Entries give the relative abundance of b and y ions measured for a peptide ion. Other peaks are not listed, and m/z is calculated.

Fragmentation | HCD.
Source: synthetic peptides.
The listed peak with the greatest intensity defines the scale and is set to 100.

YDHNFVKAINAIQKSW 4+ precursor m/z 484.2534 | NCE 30
205.097 64 y1
274.645 3 y4 2+
279.098 2 b2
292.129 21 y2
331.187 6 y5 2+
401.537 3 b10 3+
416.156 10 b3
420.224 25 y3
488.238 15 b8 2+
530.199 7 b4
544.780 13 b9 2+
548.283 100 y4
601.801 18 b10 2+
637.320 32 b11 2+
661.367 11 y5
677.268 20 b5
732.404 3 y6
759.925 6 y13 2+
776.336 38 b6
904.431 4 b7
975.468 8 b8

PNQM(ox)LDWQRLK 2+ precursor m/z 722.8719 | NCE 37
147.113 9 y1
212.103 73 b2
260.197 6 y2
340.162 40 b3
365.722 2 y5 2+
416.298 17 y3
479.777 1 y7 2+
487.197 15 b4
544.357 22 y4
593.277 3 b9 2+
600.281 3 b5
674.346 4 y10 2+
715.308 5 b6
730.436 100 y5
845.463 48 y6
958.547 43 y7
1105.582 8 y8
1185.547 1 b9
1233.641 5 y9
1347.684 3 y10

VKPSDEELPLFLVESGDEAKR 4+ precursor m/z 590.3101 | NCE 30
175.119 9 y1
228.171 12 b2
309.664 2 y5 2+
338.175 5 y6 2+
374.251 7 y3
381.691 18 y7 2+
393.187 6 b7 2+
446.212 16 y8 2+
449.729 3 b8 2+
487.596 77 y13 3+
495.746 42 y9 2+
498.256 9 b9 2+
503.294 9 y4
525.291 4 y14 3+
527.282 3 b5
552.288 34 y10 2+
554.798 2 b10 2+
618.321 4 y5
625.822 74 y11 2+
628.332 5 b11 2+
656.325 6 b6
675.342 15 y6
682.364 26 y12 2+
711.023 5 y19 3+
730.891 100 y13 2+
762.374 56 y7
785.368 52 b7
787.433 8 y14 2+
891.417 39 y8
898.452 36 b8
990.485 24 y9
1103.569 9 y10
1108.589 8 b10
1250.638 6 y11
1255.657 2 b11

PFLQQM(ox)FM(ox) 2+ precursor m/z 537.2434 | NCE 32
166.053 100 y1
245.128 26 b2
313.122 30 y2
358.213 12 b3
460.157 5 y3
486.271 7 b4
614.330 12 b5

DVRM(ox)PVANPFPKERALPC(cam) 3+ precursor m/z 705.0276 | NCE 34
179.048 24 y1
215.103 4 b2
259.623 6 b4 2+
276.101 81 y2
308.150 3 b5 2+
357.684 12 b6 2+
371.204 6 b3
389.185 2 y3
393.202 10 b7 2+
437.234 3 y7 2+
450.224 17 b8 2+
485.761 27 y8 2+
498.750 10 b9 2+
518.239 12 b4
559.295 3 y9 2+
572.284 1 b10 2+
607.821 7 y10 2+
615.292 1 b5
616.324 6 y5
664.843 2 y11 2+
700.361 1 y12 2+
714.360 8 b6
745.366 8 y6
785.397 15 b7
798.422 2 y14 2+
827.430 1 b14 2+
862.949 2 b15 2+
899.440 49 b8
919.491 3 b16 2+
970.514 100 y8
1117.582 5 y9
1143.562 1 b10
1214.635 3 y10

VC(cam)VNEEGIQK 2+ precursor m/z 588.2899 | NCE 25
147.113 8 y1
260.106 100 b2
275.171 10 y2
359.175 16 b3
388.255 2 y3
409.206 1 y7 2+
445.277 11 y4
458.740 2 y8 2+
473.218 3 b4
538.756 52 y9 2+
574.320 13 y5
602.260 3 b5
703.362 10 y6
731.303 2 b6
788.324 1 b7
817.405 50 y7
901.408 2 b8
916.473 83 y8
1029.467 1 b9
1076.504 10 y9

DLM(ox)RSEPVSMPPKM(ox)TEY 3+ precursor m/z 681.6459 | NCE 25
182.081 100 y1
229.118 10 b2
423.195 20 b7 2+
441.207 64 y7 2+
472.729 9 b8 2+
516.245 20 b9 2+
748.329 30 b6
784.355 15 y6
881.407 81 y7
931.428 90 b16 2+
944.451 19 b8
1031.483 19 b9
1162.523 29 b10

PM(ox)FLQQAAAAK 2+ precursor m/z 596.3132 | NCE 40
147.113 100 y1
216.134 14 y5 2+
218.150 52 y2
245.095 100 b2
280.164 7 y6 2+
289.187 27 y3
360.224 29 y4
392.164 39 b3
431.261 26 y5
505.248 18 b4
559.320 16 y6
633.307 23 b5
687.378 19 y7
761.365 17 b6
800.462 15 y8
947.531 17 y9

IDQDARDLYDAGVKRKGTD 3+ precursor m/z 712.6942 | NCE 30
134.045 2 y1
229.118 12 b2
352.706 6 y6 2+
402.240 5 y7 2+
407.688 3 b7 2+
430.751 15 y8 2+
466.270 100 y9 2+
523.783 5 y10 2+
576.310 7 y5
603.275 11 b10 2+
605.315 3 y11 2+
661.857 10 y12 2+
699.342 4 b6
704.405 14 y6
814.369 10 b7
832.939 17 y15 2+
860.495 15 y8
890.453 5 y16 2+
927.453 10 b8
931.532 15 y9
954.482 18 y17 2+
1011.996 26 y18 2+
1046.559 10 y10
1090.516 4 b9
1205.543 32 b10
1333.602 5 b12

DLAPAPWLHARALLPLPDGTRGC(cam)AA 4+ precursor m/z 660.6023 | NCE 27
161.092 5 y2
229.118 68 b2
300.155 24 b3
452.701 100 y9 2+
557.769 13 y11 2+
692.314 14 y7
706.893 6 b13 2+
724.721 31 y20 3+
748.400 5 y21 3+
763.436 44 b14 2+
780.751 56 y22 3+
784.422 4 y15 2+
804.430 33 y23 3+
807.341 19 y8
811.962 10 b15 2+
827.106 3 b23 3+
850.785 4 b24 3+
868.504 38 b16 2+
888.470 8 y17 2+
904.394 60 y9
945.012 4 y18 2+
1086.578 9 y20 2+
1114.531 9 y11

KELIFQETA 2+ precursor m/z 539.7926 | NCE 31
191.103 100 y2
258.145 19 b2
371.229 33 b3
484.313 69 b4
631.381 41 b5
759.440 38 b6
888.483 50 b7